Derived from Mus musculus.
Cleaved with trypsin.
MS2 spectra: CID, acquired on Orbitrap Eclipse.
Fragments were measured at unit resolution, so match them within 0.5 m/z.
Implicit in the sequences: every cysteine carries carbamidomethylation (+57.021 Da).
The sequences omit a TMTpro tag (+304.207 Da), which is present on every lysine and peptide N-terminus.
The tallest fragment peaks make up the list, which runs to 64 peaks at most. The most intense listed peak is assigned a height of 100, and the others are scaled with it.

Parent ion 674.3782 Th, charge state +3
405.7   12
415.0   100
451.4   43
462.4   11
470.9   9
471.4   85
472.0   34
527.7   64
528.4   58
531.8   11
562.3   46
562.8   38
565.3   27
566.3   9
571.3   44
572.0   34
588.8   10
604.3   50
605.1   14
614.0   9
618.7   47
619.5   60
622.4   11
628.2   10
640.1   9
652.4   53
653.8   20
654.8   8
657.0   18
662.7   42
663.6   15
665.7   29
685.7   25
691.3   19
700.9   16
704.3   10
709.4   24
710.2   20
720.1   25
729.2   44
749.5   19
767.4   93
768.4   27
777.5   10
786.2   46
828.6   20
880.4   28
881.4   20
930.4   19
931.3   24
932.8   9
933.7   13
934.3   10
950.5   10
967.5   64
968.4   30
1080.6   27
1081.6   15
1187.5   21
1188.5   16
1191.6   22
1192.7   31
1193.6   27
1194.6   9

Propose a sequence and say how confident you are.
1. SPDSHLLSLDSNK - very high

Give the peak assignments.
- 415.0: b5^2+
- 451.4: y1
- 462.4: b6-H2O^2+
- 471.4: b6^2+
- 527.7: b7^2+
- 562.3: b8-H2O^2+
- 565.3: y2
- 566.3: y2 isotope
- 571.3: b8^2+
- 604.3: b3
- 652.4: y3
- 685.7: b10^2+
- 691.3: b4
- 709.4: y10^2+
- 729.2: b11^2+
- 767.4: y4
- 768.4: y4 isotope
- 786.2: b12^2+
- 880.4: y5
- 881.4: y5 isotope
- 950.5: y6-NH3
- 967.5: y6
- 968.4: y6 isotope
- 1080.6: y7
- 1081.6: y7 isotope

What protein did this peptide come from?
Interphotoreceptor matrix proteoglycan 1 (Impg1, Q8R1W8), residues 320 to 332.